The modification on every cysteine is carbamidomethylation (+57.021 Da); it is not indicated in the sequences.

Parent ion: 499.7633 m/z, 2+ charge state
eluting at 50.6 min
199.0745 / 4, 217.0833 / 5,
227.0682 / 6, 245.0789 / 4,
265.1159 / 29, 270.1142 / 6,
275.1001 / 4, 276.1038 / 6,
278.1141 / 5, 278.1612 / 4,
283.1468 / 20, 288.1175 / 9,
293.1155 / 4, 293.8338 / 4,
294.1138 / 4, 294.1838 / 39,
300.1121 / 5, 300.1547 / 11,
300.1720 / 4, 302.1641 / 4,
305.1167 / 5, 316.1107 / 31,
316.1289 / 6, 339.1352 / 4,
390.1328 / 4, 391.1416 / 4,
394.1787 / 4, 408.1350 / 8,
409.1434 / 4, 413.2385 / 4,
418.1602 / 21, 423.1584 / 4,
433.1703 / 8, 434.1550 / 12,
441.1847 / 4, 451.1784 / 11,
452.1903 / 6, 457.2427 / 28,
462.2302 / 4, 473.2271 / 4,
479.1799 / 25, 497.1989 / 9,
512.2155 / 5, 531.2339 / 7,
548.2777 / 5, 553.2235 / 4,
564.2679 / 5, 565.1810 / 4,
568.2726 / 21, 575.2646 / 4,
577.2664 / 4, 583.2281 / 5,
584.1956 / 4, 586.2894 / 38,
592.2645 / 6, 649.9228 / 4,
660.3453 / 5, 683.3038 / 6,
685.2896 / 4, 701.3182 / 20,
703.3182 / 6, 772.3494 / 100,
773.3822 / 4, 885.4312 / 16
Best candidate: LIADEYFK
Assignment confidence: confident, 99%
Formula: C48H71N9O14; Monoisotopic mass: 997.5120 Da; Explained intensity: 51%; Backbone bonds with an ion: 6 of 7; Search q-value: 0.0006
Ions assigned:
  294.18 y2
  300.15 int(IAD)
  316.11 int(ADE)
  413.24 b4
  457.24 y3
  479.18 int(ADEY)
  568.27 y4-H2O
  586.29 y4
  683.30 y5-H2O
  701.32 y5
  772.35 y6
  885.43 y7

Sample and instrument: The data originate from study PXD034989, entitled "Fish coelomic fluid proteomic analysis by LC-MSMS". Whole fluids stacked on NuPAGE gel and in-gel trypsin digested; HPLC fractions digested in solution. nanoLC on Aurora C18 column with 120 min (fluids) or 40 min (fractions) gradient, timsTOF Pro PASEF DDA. Proteins were cut into peptides with trypsin. MS instrument: timsTOF Pro.